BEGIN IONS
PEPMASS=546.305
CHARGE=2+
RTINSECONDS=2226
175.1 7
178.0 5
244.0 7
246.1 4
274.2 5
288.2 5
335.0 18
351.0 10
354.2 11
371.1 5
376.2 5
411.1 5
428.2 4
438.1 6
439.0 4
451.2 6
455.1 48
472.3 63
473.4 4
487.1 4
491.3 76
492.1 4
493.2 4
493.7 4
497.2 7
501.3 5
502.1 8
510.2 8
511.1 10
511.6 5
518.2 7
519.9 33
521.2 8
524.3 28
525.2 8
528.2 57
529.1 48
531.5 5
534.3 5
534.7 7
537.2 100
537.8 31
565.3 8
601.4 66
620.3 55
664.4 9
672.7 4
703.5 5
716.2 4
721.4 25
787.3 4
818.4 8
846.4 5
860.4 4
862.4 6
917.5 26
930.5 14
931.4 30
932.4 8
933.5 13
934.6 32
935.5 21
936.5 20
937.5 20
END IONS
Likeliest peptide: [TMTpro]-ADETPVR 0.99
Mods: a TMTpro tag on the N-terminus
Chemical formula: C40[13C]7H79N11[15N]2O16
Monoisotopic mass: 1090.5943 Da
Share of listed intensity explained: 43%
Bonds covered: 6 of 6
Protein: High-affinity leucine-specific transport system, periplasmic binding protein LivK (KY5_7736, A0A291QMN8)
Location: 15-21
Taxon: Streptomyces formicae
Precursor neutral mass: 1090.595 Da
Residues whose order the peaks leave open: none
Peaks accounted for: p-H2O++ (537.2), b2 (491.3), y5 (601.4), y4 (472.3), b3 (620.3), b6 (917.5), b4 (721.4), y3-NH3 (354.2), b5 (818.4), y1 (175.1), b4-H2O (703.5), y2 (274.2), b1 (376.2), y3 (371.1), b2 isotope (492.1)

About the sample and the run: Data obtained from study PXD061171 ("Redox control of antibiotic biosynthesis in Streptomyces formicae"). The analysed material came from Streptomyces formicae. Cleaved with trypsin. Acquisition details: instrument Orbitrap Eclipse, fragmentation CID. Expect fragment mass errors of up to 0.5 m/z.